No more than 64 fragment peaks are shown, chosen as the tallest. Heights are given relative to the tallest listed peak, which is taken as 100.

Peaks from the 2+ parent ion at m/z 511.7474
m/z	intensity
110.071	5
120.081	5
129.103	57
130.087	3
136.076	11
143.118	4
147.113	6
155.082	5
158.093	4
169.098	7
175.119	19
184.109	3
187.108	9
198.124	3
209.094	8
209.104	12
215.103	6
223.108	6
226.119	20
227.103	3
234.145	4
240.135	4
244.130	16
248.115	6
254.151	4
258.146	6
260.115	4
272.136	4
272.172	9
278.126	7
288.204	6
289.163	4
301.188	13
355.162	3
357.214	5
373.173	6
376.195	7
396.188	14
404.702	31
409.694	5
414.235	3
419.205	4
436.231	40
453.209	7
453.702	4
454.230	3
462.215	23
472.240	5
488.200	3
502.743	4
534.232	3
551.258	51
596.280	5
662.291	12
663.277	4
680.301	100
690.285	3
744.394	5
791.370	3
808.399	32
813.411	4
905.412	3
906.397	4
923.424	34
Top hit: VDKEDFNR (favoured, 70%); or VDKQ(+0.98)DFNR (outside chance, 20%)
The fragments do not clearly separate these candidates.
Measured neutral mass: 1021.480 Da
Peaks accounted for under the best match: 175.12 = y1 +R; 289.16 = y2 +N; 436.23 = y3 +F; 551.26 = y4 +D; 680.30 = y5 +E; 808.40 = y6 +K; 404.70 = y6++; 923.42 = y7 +D; 462.22 = y7++; 215.10 = b2 +VD; 472.24 = b4 +KE; 158.09 = y1-NH3; 272.14 = y2-NH3; 419.21 = y3-NH3; 534.23 = y4-NH3; 662.29 = y5-H2O; 663.28 = y5-NH3; 791.37 = y6-NH3; 396.19 = y6-NH3++; 905.41 = y7-H2O; 906.40 = y7-NH3; 453.21 = y7-H2O++; 453.70 = y7-NH3++; 454.23 = b4-H2O; 187.11 = a2; 502.74 = p-H2O++; 240.14 = KE-H2O internal; 244.13 = DK internal; 258.15 = KE internal; 355.16 = DKE-H2O internal; 373.17 = DKE internal; 488.20 = DKED internal; 120.08 = Imm-F

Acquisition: Sample: Homo sapiens. Conditions of this sample: clinical group: histologically normal; time: adult; material: frontal cortex; extract: basic reversed-phase peptide fractionation; method: basic reversed-phase fractionation, LTQ Orbitrap Elite; fraction: 12. The protease used was trypsin. Fragmentation used: HCD.